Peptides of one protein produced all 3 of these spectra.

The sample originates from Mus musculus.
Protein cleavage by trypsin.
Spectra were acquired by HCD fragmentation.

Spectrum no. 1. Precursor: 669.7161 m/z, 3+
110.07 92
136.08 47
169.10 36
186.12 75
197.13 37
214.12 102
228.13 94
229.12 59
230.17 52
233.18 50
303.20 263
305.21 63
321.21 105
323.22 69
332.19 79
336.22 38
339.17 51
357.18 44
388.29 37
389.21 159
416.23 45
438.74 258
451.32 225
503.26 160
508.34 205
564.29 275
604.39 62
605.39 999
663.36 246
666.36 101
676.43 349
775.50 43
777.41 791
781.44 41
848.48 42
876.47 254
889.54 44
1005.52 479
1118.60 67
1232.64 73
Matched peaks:
y1	451.32
y2	508.34
y3	605.39
y3++	303.20
y4	676.43
y5	775.50
y6	889.54
b3	564.29
b4	663.36
b5	777.41
b6	876.47
b7	1005.52
b8	1118.60
b9	1232.64
a6	848.48
internal AP	169.10
internal VN-CO	186.12
internal VN	214.12
internal IN	228.13
internal VE	229.12
internal EIN-H2O	339.17
internal EIN	357.18
whole tag	305.21
Proposed peptide: [TMTpro]-SGDVNVEINVAPGK[TMTpro] 0.99

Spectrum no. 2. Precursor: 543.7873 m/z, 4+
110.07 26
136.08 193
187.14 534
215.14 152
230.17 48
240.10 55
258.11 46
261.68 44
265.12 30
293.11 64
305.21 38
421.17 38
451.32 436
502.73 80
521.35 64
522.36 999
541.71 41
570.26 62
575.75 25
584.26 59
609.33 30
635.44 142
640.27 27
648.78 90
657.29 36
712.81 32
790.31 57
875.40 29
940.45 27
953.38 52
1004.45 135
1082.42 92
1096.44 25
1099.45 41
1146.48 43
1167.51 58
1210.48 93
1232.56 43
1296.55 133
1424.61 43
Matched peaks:
y1	451.32
y2	522.36
y2++	261.68
y3	635.44
b2	215.14
b7	875.40
b8	1004.45
b8++	502.73
b9	1167.51
b9++	584.26
b10	1296.55
b10++	648.78
b11	1424.61
b11++	712.81
b8-CH4SO	940.45
b9-NH3++	575.75
b10-CH4SO	1232.56
b10-NH3++	640.27
a2	187.14
internal QE-H2O	240.10
internal QE	258.11
internal EY-CO	265.12
internal EY	293.11
internal QEY	421.17
imm Y	136.08
whole tag	305.21
Proposed peptide: TLNDM[Oxidation]RQEYEQLIAK[TMTpro] 0.99

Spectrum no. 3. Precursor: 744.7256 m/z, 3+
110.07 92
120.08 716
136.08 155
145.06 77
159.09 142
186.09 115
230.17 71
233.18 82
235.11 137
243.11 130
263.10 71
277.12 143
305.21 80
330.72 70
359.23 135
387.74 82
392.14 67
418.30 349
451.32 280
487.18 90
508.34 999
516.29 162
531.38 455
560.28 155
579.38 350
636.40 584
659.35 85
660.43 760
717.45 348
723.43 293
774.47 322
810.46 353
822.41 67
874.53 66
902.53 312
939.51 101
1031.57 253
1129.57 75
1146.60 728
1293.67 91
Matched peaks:
y1	451.32
y2	508.34
y3	579.38
y4	636.40
y5	723.43
y6	810.46
y7	939.51
b1	418.30
b2	531.38
b3	660.43
b4	717.45
b5	774.47
b6	902.53
b7	1031.57
b8	1146.60
b9	1293.67
b8-NH3	1129.57
a6	874.53
internal SG	145.06
internal GQ	186.09
internal DF-CO	235.11
internal GGQ	243.11
internal DF	263.10
internal FE	277.12
internal EDF	392.14
imm F	120.08
whole tag	305.21
Proposed peptide: [TMTpro]-LLEGGQEDFESSGAGK[TMTpro] 0.99

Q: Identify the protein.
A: Keratin, type I cytoskeletal 9 (KRT9, P35527, Homo sapiens).

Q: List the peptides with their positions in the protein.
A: SGDVNVEINVAPGK (304-317), TLNDMRQEYEQLIAK (322-336), LLEGGQEDFESSGAGK (457-472).

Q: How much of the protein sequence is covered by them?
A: Of the 623 residues in the protein, the peptides cover 45, or 7%.